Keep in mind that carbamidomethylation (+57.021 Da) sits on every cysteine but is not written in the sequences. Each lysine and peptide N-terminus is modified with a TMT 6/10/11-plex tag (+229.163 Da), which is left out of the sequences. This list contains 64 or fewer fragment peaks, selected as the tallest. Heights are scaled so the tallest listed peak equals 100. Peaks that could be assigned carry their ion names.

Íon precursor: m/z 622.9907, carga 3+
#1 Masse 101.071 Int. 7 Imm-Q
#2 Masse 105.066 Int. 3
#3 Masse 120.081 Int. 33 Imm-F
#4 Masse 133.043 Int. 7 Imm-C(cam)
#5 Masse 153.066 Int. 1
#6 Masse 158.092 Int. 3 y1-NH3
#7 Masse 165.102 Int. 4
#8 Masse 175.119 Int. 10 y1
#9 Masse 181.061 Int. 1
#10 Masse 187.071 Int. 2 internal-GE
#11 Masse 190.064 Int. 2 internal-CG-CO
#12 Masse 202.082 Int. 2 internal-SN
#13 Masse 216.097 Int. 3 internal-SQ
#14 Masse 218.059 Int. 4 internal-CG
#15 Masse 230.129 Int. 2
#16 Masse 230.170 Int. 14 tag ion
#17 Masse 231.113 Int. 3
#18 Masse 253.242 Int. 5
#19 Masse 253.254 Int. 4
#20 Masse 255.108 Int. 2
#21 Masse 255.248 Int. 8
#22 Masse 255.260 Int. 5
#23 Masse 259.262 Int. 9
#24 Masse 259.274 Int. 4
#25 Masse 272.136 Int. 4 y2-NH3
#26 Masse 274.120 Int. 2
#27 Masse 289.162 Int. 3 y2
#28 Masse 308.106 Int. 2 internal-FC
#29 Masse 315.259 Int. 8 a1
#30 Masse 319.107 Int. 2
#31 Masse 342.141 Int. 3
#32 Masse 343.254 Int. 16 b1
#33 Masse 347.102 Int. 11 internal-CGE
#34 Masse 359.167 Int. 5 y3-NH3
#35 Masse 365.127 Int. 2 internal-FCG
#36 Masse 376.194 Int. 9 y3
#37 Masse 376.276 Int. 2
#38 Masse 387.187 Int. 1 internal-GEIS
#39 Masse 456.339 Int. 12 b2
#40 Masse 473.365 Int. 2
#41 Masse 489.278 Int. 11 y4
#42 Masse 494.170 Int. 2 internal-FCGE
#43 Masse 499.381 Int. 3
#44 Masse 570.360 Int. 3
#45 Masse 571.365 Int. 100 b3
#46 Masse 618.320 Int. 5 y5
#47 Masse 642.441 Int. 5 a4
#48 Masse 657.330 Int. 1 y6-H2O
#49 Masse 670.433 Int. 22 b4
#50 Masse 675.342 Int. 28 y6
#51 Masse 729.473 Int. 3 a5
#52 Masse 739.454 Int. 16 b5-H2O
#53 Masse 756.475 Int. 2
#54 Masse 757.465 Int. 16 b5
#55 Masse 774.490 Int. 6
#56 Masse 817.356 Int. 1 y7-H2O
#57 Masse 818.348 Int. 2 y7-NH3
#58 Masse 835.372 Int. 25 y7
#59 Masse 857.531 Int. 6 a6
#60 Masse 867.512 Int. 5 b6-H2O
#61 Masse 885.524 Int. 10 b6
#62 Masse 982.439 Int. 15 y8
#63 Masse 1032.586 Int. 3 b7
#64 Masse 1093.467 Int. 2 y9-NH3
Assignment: ILDVSQFCGEISNR (prob. 99%)
Modifications: only the fixed ones | Molecular formula: C77[13C]4H132N21[15N]O26S | Matched intensity: 85% | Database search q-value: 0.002 | Protein match: ZP domain-containing protein (MGAL_10B092355A, A0A8B6GHH0) | Protein positions: 27-40 | Protein's organism: Mytilus galloprovincialis | Observed mass: 1865.950 Da | Residues whose order the peaks leave open: none

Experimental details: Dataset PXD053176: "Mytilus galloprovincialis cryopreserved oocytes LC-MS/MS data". The sample was sourced from Mytilus galloprovincialis. Sample conditions: material: oocytes; multiplexed conditions: seawater control, DMSO 1.5 M, ethylene glycol 1.5 M, each cryoprotectant with flash freezing or monitored slow freezing; fraction: 5. Peptides were produced with trypsin as the protease. Acquisition was done on LTQ Orbitrap Elite.